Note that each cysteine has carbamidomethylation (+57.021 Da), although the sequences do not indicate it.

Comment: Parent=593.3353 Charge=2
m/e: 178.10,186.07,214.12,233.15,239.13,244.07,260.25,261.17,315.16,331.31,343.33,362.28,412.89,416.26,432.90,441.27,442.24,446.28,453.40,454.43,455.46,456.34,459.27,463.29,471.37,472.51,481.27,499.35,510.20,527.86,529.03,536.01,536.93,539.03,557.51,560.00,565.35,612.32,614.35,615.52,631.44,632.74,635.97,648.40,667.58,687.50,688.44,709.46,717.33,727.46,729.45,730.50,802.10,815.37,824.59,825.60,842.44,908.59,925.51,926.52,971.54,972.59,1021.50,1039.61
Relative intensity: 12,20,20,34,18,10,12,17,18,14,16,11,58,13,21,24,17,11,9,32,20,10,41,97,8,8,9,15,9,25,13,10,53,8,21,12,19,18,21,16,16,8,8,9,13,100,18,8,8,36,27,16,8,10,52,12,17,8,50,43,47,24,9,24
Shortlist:
  LFTHIDQAIK (99%)
Explained intensity: 52%
Cleavages seen: 9 of 9
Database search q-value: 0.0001
Measured neutral mass: 1184.656 Da
Residues whose order the peaks leave open: none
Peak annotations: 233.15 is a2 | 260.25 is y2 | 261.17 is b2 | 331.31 is y3 | 362.28 is b3 | 412.89 is y7^2 | 441.27 is y4-H2O | 459.27 is y4 | 463.29 is y8^2 | 471.37 is a4 | 481.27 is b4-H2O | 499.35 is b4 | 536.93 is y9^2 | 612.32 is b5 | 687.50 is y6 | 688.44 is y6+i | 709.46 is b6-H2O | 727.46 is b6 | 824.59 is y7 | 825.60 is y7+i | 908.59 is b8-H2O or y8-NH3 | 925.51 is y8 | 1021.50 is b9-H2O | 1039.61 is b9

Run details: The sample was sourced from Sus scrofa domesticus. Sample conditions: strain: Pietrain; material: epididymal spermatozoa; health: mature fertile; fraction: gel band 14; extract: SDS extraction, SDS-PAGE in-gel tryptic digest. Digestion enzyme: trypsin. The peptide ions were fragmented by CID; the mass spectrometer was LTQ Orbitrap Velos. Fragment tolerance: 0.5 m/z.